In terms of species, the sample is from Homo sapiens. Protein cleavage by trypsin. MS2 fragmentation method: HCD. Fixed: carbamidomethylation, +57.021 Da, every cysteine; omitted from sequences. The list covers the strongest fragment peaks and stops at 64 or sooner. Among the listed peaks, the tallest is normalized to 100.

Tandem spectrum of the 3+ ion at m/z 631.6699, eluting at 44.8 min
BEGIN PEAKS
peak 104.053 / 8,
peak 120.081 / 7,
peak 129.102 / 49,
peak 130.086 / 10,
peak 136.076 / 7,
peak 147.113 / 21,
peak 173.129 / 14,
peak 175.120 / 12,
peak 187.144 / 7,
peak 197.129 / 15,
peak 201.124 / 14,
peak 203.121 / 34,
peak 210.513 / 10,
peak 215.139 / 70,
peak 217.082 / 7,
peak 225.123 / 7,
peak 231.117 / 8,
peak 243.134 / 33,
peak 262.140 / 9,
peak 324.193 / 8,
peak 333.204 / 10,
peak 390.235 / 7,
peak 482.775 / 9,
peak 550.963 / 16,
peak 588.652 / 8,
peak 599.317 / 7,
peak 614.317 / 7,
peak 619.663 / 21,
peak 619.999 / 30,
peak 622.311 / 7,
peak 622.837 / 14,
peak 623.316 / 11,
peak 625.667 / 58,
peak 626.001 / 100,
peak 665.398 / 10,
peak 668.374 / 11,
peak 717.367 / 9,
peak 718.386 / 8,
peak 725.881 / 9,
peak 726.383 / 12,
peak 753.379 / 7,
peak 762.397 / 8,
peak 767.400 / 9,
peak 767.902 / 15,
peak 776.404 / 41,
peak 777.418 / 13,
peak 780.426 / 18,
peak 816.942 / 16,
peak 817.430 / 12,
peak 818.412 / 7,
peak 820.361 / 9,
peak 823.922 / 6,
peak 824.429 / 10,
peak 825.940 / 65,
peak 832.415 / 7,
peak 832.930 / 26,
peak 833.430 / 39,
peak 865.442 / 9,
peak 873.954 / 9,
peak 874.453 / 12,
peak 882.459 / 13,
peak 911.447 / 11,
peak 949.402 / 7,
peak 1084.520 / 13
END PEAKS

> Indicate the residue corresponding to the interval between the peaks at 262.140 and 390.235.
The observed gap, 128.095, agrees with the residue mass of lysine (K), 128.095.

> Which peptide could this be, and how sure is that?
1. EIVTDKQDALDFKKDK 0.99

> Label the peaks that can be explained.
120.081 (imm F) | 129.102 (y1-H2O) | 130.086 (y1-NH3) | 147.113 (y1) | 173.129 (int VT-CO) | 201.124 (int VT) | 215.139 (a2) | 217.082 (int TD) | 225.123 (b2-H2O) | 243.134 (b2) | 262.140 (y2) | 324.193 (b3-H2O) | 333.204 (y5(2+)) | 390.235 (y3) | 482.775 (y8(2+)) | 550.963 (y14(3+)) | 625.667 (p-H2O(3+)) | 626.001 (p-NH3(3+)) | 665.398 (y5) | 668.374 (y11(2+)) | 717.367 (y12-NH3(2+)) | 725.881 (y12(2+)) | 726.383 (y12(2+) iso1) | 767.400 (y13-H2O(2+)) | 767.902 (y13-H2O(2+) iso1) | 776.404 (y13(2+)) | 780.426 (y6) | 817.430 (y14-NH3(2+)) | 825.940 (y14(2+)) | 865.442 (b15-NH3(2+)) | 873.954 (b15(2+)) | 874.453 (b15(2+) iso1) | 911.447 (b8-H2O)